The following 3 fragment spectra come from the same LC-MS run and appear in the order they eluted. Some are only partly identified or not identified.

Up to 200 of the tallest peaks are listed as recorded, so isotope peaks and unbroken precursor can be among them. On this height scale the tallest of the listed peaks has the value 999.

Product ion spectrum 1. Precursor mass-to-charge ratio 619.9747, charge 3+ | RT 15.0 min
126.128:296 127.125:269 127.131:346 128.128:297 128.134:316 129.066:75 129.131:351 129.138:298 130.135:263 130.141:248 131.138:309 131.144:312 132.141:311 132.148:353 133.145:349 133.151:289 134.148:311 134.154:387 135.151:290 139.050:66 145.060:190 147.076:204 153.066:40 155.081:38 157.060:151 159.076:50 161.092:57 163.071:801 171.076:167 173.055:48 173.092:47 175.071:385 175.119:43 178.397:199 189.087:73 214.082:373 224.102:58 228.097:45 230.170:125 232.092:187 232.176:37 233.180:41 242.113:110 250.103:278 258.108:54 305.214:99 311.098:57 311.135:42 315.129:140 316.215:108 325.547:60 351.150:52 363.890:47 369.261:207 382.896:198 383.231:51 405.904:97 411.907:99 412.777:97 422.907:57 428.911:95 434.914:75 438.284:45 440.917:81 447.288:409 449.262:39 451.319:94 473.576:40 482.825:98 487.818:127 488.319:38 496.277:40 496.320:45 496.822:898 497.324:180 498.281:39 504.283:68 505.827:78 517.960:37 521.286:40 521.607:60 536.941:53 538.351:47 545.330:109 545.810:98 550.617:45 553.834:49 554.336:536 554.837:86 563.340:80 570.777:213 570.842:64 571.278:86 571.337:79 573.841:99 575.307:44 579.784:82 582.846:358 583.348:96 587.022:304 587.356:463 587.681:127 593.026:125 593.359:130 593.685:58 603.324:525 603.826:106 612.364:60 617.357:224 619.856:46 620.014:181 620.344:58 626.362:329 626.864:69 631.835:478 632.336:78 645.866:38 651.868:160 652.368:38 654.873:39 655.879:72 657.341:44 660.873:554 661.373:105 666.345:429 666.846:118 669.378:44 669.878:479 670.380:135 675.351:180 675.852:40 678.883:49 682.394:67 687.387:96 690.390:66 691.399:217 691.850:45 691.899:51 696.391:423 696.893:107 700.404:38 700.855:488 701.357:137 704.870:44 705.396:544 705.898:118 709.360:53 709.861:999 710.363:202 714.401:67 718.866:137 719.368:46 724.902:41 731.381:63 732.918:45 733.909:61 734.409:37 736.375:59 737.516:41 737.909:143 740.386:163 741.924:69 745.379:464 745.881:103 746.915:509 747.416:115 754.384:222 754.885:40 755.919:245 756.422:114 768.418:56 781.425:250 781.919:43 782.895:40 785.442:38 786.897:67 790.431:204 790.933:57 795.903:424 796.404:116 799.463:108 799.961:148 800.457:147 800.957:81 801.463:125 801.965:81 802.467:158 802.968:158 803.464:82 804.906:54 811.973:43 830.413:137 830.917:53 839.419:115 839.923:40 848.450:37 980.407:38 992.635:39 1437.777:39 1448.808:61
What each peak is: 163.071 -> y2 +SG; 250.103 -> y3 +S; 351.150 -> y4 +T; 737.516 -> b1 +(tmtpro)-K(tmtpro); 369.261 -> b1++; 412.777 -> b2++ +S; 496.277 -> b3++ +S(ph); 545.810 -> b4++ +V; 603.324 -> b5++ +N(deam); 631.835 -> b6++ +G; 675.351 -> b7++ +S; 718.866 -> b8++ +S; 754.384 -> b9++ +A; 804.906 -> b10++ +T; 145.060 -> y2-H2O; 232.092 -> y3-H2O; 447.288 -> b3-H3PO4++; 992.635 -> b4-H3PO4; 496.822 -> b4-H3PO4++; 554.336 -> b5-H3PO4++; 582.846 -> b6-H3PO4++; 626.362 -> b7-H3PO4++; 666.345 -> b7-H2O++; 669.878 -> b8-H3PO4++; 709.861 -> b8-H2O++; 705.396 -> b9-H3PO4++; 745.379 -> b9-H2O++; 755.919 -> b10-H3PO4++; 795.903 -> b10-H2O++; 839.419 -> b11-H2O++; 147.076 -> SS-CO internal; 155.081 -> AT-H2O internal; 157.060 -> SS-H2O internal; 159.076 -> SA internal; 161.092 -> TS-CO internal; 171.076 -> TS-H2O internal; 173.055 -> N(deam)G internal; 173.092 -> AT internal; 175.071 -> SS internal; 189.087 -> TS internal; 305.214 -> tag ion; 126.128 -> reporter ion; 127.125 -> reporter ion; 127.131 -> reporter ion; 128.128 -> reporter ion; 128.134 -> reporter ion; 129.131 -> reporter ion; 129.138 -> reporter ion; 130.135 -> reporter ion; 130.141 -> reporter ion; 131.138 -> reporter ion; 131.144 -> reporter ion; 132.141 -> reporter ion; 132.148 -> reporter ion; 133.145 -> reporter ion; 133.151 -> reporter ion; 134.148 -> reporter ion; 134.154 -> reporter ion; 135.151 -> reporter ion; 497.324 -> b4-H3PO4++ isotope; 554.837 -> b5-H3PO4++ isotope; 583.348 -> b6-H3PO4++ isotope; 603.826 -> b5++ isotope; 626.864 -> b7-H3PO4++ isotope; 632.336 -> b6++ isotope; 666.846 -> b7-H2O++ isotope; 670.380 -> b8-H3PO4++ isotope; 675.852 -> b7++ isotope; 705.898 -> b9-H3PO4++ isotope; 710.363 -> b8-H2O++ isotope; 719.368 -> b8++ isotope; 745.881 -> b9-H2O++ isotope; 754.885 -> b9++ isotope; 756.422 -> b10-H3PO4++ isotope; 796.404 -> b10-H2O++ isotope; 839.923 -> b11-H2O++ isotope
Possible identities:
  (tmtpro)-K(tmtpro)SS(ph)VN(deam)GSSATSSG	0.60
Measured neutral mass: 1856.902 Da

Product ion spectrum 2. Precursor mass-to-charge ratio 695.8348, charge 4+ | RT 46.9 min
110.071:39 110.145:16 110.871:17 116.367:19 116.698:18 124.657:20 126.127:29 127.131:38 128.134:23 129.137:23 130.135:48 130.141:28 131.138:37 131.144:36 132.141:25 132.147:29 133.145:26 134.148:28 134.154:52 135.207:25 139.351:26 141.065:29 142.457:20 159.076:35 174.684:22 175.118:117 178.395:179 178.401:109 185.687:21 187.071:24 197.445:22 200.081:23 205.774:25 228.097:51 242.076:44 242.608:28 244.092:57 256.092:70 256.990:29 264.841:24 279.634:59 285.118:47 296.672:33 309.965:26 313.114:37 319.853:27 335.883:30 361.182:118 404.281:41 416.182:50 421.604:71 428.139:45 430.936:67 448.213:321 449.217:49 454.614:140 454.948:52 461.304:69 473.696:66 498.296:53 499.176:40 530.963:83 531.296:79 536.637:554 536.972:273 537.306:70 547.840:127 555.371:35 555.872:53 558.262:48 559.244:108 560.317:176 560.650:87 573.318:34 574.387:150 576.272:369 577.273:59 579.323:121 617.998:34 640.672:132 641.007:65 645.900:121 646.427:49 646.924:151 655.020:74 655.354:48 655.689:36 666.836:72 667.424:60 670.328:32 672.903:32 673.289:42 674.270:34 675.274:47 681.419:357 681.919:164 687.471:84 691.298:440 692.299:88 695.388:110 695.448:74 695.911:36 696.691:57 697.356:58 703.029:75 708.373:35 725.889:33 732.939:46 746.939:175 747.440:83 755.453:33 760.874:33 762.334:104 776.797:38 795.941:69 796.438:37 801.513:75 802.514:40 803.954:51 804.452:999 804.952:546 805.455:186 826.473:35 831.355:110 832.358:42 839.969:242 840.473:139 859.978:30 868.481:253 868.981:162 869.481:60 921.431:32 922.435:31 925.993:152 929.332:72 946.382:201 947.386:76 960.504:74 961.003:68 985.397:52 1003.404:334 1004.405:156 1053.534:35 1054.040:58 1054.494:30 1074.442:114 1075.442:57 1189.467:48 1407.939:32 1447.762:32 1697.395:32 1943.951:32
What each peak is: 175.118 -> y1 +R; 361.182 -> y3 +GE; 448.213 -> y4 +S; 576.272 -> y5 +Q; 691.298 -> y6 +D; 762.334 -> y7 +A; 929.332 -> y8 +S(ph); 404.281 -> b1 +(tmtpro)-V; 461.304 -> b2 +G; 574.387 -> b3 +L; 687.471 -> b4 +L; 801.513 -> b5 +N; 547.840 -> b7++ +HR; 645.900 -> b9++ +PV; 430.936 -> b9+++; 681.419 -> b10++ +A; 454.614 -> b10+++; 746.939 -> b11++ +M; 498.296 -> b11+++; 804.452 -> b12++ +D; 536.637 -> b12+++; 839.969 -> b13++ +A; 560.317 -> b13+++; 868.481 -> b14++ +G; 579.323 -> b14+++; 925.993 -> b15++ +D; 558.262 -> y5-H2O; 559.244 -> y5-NH3; 279.634 -> y5-H2O++; 673.289 -> y6-H2O; 674.270 -> y6-NH3; 831.355 -> y8-H3PO4; 416.182 -> y8-H3PO4++; 946.382 -> y9-H3PO4; 473.696 -> y9-H3PO4++; 1003.404 -> y10-H3PO4; 1074.442 -> y11-H3PO4; 1189.467 -> y12-H3PO4; 672.903 -> b10-NH3++; 795.941 -> b12-NH3++; 960.504 -> b16-H3PO4++; 1053.534 -> b18-H3PO4++; 159.076 -> DA-CO internal; 187.071 -> DA internal; 244.092 -> DQ internal; 110.071 -> H immonium; 126.127 -> reporter ion; 127.131 -> reporter ion; 128.134 -> reporter ion; 129.137 -> reporter ion; 130.135 -> reporter ion; 130.141 -> reporter ion; 131.138 -> reporter ion; 131.144 -> reporter ion; 132.141 -> reporter ion; 132.147 -> reporter ion; 133.145 -> reporter ion; 134.148 -> reporter ion; 134.154 -> reporter ion; 449.217 -> y4 isotope; 454.948 -> b10+++ isotope; 536.972 -> b12+++ isotope; 537.306 -> b12+++ 2nd isotope; 560.650 -> b13+++ isotope; 577.273 -> y5 isotope; 675.274 -> y6-NH3 isotope; 681.919 -> b10++ isotope; 692.299 -> y6 isotope; 747.440 -> b11++ isotope; 796.438 -> b12-NH3++ isotope; 802.514 -> b5 isotope; 804.952 -> b12++ isotope; 805.455 -> b12++ 2nd isotope; 832.358 -> y8-H3PO4 isotope; 840.473 -> b13++ isotope; 868.981 -> b14++ isotope; 869.481 -> b14++ 2nd isotope; 947.386 -> y9-H3PO4 isotope; 961.003 -> b16-H3PO4++ isotope; 1004.405 -> y10-H3PO4 isotope; 1054.040 -> b18-H3PO4++ isotope; 1075.442 -> y11-H3PO4 isotope
Possible identities:
  (tmtpro)-VGLLNHRPVAMDAGDS(ph)ADQSGER via the M+1 peak	0.99
Backbone bonds with an ion: 19 of 22
Protein: Calcineurin-binding protein cabin-1 (CABIN1, Q9Y6J0)
Measured neutral mass: 2779.310 Da (M+1 peak)
Order not shown by the fragments: H6-R7, P8-V9, G21-E22

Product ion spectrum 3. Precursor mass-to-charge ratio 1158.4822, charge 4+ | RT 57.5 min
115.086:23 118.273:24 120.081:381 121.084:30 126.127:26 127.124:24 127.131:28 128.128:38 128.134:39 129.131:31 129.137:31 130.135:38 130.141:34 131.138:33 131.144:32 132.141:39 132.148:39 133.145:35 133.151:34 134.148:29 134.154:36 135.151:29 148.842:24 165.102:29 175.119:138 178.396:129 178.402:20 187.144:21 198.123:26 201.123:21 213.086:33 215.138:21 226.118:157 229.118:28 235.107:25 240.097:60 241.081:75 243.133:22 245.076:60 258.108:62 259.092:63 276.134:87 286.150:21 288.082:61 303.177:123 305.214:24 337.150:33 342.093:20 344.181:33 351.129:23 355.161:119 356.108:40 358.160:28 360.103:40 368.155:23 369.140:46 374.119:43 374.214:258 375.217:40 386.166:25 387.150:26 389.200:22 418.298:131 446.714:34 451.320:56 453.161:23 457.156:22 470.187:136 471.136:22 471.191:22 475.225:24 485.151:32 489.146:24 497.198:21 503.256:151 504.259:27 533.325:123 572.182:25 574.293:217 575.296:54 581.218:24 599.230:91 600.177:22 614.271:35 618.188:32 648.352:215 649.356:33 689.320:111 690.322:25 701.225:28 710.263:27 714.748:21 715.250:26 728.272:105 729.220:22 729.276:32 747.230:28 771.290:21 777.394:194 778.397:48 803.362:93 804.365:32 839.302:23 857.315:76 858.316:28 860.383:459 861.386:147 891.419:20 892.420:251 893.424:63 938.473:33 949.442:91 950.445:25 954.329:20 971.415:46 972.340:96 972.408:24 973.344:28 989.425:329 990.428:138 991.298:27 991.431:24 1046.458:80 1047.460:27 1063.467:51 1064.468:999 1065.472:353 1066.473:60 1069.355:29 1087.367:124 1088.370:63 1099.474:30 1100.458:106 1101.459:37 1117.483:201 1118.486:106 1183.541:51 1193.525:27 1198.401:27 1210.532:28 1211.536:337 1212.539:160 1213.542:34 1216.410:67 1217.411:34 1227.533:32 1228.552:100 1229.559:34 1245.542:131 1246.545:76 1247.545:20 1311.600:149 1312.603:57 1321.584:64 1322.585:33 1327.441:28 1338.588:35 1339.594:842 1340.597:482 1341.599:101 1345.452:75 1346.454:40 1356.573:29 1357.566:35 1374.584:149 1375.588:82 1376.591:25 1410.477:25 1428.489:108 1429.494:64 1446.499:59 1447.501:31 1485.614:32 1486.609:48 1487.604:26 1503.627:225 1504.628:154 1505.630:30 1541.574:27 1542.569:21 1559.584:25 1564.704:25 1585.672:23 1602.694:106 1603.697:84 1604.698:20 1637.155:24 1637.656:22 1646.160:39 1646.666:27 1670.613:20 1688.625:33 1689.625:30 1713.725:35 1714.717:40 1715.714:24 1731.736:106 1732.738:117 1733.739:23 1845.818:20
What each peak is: 175.119 -> y1 +R; 303.177 -> y2 +Q; 374.214 -> y3 +A; 503.256 -> y4 +E; 574.293 -> y5 +A; 689.320 -> y6 +D; 803.362 -> y7 +N; 860.383 -> y8 +G; 989.425 -> y9 +E; 1117.483 -> y10 +Q; 1245.542 -> y11 +Q; 1374.584 -> y12 +E; 1503.627 -> y13 +E; 1602.694 -> y14 +V; 1731.736 -> y15 +E; 418.298 -> b1 +(tmtpro)-L; 533.325 -> b2 +D; 648.352 -> b3 +D; 777.394 -> b4 +E; 892.420 -> b5 +D; 949.442 -> b6 +G; 1064.468 -> b7 +D; 1211.536 -> b8 +F; 1339.594 -> b9 +Q; 1564.704 -> b11 +PQ; 286.150 -> y2-NH3; 971.415 -> y9-H2O; 1099.474 -> y10-H2O; 1100.458 -> y10-NH3; 1227.533 -> y11-H2O; 614.271 -> y11-H2O++; 1356.573 -> y12-H2O; 1357.566 -> y12-NH3; 1485.614 -> y13-H2O; 1486.609 -> y13-NH3; 1585.672 -> y14-NH3; 1713.725 -> y15-H2O; 1637.155 -> y28-NH3++; 1046.458 -> b7-H2O; 1193.525 -> b8-H2O; 1321.584 -> b9-H2O; 1183.541 -> a8; 1311.600 -> a9; 187.144 -> TI-CO internal; 198.123 -> QP-CO internal; 201.123 -> EV-CO internal; 215.138 -> TI internal; 226.118 -> QP internal; 229.118 -> EV internal; 240.097 -> QE-H2O internal; 241.081 -> EE-H2O internal; 243.133 -> IE internal; 245.076 -> DE internal; 258.108 -> QE internal; 259.092 -> EE internal; 276.134 -> FQ internal; 288.082 -> DGD internal; 337.150 -> PQE-H2O internal; 342.093 -> DDE-H2O internal; 344.181 -> ETI internal; 355.161 -> PQE internal; 356.108 -> EDE-H2O internal; 358.160 -> EVE internal; 360.103 -> DDE internal; 368.155 -> EQQ-H2O internal; 369.140 -> EEQ-H2O internal; 374.119 -> EDE internal; 386.166 -> EQQ internal; 387.150 -> EEQ internal; 470.187 -> PQED internal; 489.146 -> EEDD internal; 599.230 -> PQEDE internal; 728.272 -> PQEDEE internal; 120.081 -> F immonium; 305.214 -> tag ion; 126.127 -> reporter ion; 127.124 -> reporter ion; 127.131 -> reporter ion; 128.128 -> reporter ion; 128.134 -> reporter ion; 129.131 -> reporter ion; 129.137 -> reporter ion; 130.135 -> reporter ion; 130.141 -> reporter ion; 131.138 -> reporter ion; 131.144 -> reporter ion; 132.141 -> reporter ion; 132.148 -> reporter ion; 133.145 -> reporter ion; 133.151 -> reporter ion; 134.148 -> reporter ion; 134.154 -> reporter ion; 135.151 -> reporter ion; 121.084 -> F immonium isotope; 375.217 -> y3 isotope; 471.191 -> PQED internal isotope; 504.259 -> y4 isotope; 575.296 -> y5 isotope; 649.356 -> b3 isotope; 690.322 -> y6 isotope; 729.276 -> PQEDEE internal isotope; 778.397 -> b4 isotope; 804.365 -> y7 isotope; 861.386 -> y8 isotope; 893.424 -> b5 isotope; 950.445 -> b6 isotope; 990.428 -> y9 isotope; 991.431 -> y9 2nd isotope; 1047.460 -> b7-H2O isotope; 1065.472 -> b7 isotope; 1066.473 -> b7 2nd isotope; 1101.459 -> y10-NH3 isotope; 1118.486 -> y10 isotope; 1212.539 -> b8 isotope; 1213.542 -> b8 2nd isotope; 1246.545 -> y11 isotope; 1247.545 -> y11 2nd isotope; 1312.603 -> a9 isotope; 1322.585 -> b9-H2O isotope; 1340.597 -> b9 isotope; 1341.599 -> b9 2nd isotope; 1375.588 -> y12 isotope; 1376.591 -> y12 2nd isotope; 1487.604 -> y13-NH3 isotope; 1504.628 -> y13 isotope; 1505.630 -> y13 2nd isotope; 1603.697 -> y14 isotope; 1604.698 -> y14 2nd isotope; 1637.656 -> y28-NH3++ isotope; 1714.717 -> y15-H2O isotope; 1715.714 -> y15-H2O 2nd isotope; 1732.738 -> y15 isotope; 1733.739 -> y15 2nd isotope
Possible identities:
  (tmtpro)-LDDEDGDFQPQEDEEEDDEETIEVEEQQEGNDAEAQR via the M+2 peak	0.90
  (tmtpro)-LDDEDGDFQPQ(deam)EDEEEDDEETIEVEEQQEGNDAEAQR via the M+1 peak	0.05
Deamidation and a 13C precursor both add about 1 Da.
Backbone bonds with an ion: 25 of 36
Protein: Helicase SRCAP (SRCAP, Q6ZRS2)
Measured neutral mass: 4629.900 Da (M+2 peak)
Order not shown by the fragments: P10-Q11, E12-I22

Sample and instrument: The sample was sourced from Homo sapiens. Conditions of this sample: extract: phosphopeptide enrichment (Fe-NTA). Enzyme: trypsin. Instrument and fragmentation method: Orbitrap Fusion Lumos, HCD.